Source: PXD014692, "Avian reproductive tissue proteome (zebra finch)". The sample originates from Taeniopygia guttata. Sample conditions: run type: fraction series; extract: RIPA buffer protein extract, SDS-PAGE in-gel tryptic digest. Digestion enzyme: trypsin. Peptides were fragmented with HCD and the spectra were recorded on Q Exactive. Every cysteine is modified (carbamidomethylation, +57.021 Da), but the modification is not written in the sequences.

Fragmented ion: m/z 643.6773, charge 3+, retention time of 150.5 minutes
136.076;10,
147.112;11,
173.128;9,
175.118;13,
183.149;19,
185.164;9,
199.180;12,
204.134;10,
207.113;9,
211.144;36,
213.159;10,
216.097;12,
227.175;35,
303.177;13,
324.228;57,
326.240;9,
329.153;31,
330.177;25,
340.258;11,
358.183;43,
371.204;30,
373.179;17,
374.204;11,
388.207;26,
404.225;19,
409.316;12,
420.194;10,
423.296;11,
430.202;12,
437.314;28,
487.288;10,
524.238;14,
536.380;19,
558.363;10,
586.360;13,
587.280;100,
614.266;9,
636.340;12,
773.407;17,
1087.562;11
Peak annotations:
175.118,y1
636.340,y5
773.407,y6
1087.562,y9
173.128,a2
136.076,immonium Y
Match: LSQALSELSNLHAYNLR
Confidence: leaning